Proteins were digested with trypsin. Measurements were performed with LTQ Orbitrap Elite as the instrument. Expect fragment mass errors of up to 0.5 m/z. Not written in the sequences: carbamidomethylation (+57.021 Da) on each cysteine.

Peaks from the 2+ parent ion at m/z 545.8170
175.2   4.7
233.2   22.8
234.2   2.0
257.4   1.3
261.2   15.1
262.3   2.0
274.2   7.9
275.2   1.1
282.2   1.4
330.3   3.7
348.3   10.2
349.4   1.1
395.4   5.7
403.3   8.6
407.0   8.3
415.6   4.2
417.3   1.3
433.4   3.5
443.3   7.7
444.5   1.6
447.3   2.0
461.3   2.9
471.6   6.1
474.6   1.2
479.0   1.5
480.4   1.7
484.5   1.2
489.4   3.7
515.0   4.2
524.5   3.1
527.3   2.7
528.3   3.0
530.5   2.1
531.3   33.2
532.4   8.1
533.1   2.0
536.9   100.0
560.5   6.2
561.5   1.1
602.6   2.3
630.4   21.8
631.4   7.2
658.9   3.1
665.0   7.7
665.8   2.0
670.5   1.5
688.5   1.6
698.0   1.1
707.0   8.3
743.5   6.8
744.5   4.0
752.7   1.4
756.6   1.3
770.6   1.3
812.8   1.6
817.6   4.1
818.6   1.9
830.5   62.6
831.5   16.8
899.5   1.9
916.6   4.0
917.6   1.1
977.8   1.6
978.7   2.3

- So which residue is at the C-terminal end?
  That is arginine (R).

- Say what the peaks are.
  175.2 y1, 233.2 a2, 261.2 b2, 274.2 y2, 330.3 b3-H2O, 348.3 b3, 403.3 y3, 407.0 y7-H2O^2+, 433.4 a4, 443.3 b4-H2O, 444.5 b4-H2O isotope, 461.3 b4, 489.4 y8^2+, 531.3 y4, 532.4 y4 isotope, 536.9 p-H2O^2+, 560.5 b5, 561.5 b5 isotope, 630.4 y5, 631.4 y5 isotope, 688.5 b6, 743.5 y6, 744.5 y6 isotope, 817.6 b7, 818.6 b7 isotope, 830.5 y7, 831.5 y7 isotope, 916.6 b8, 917.6 b8 isotope

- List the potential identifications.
  LFSLVQEVR (confidence 99%)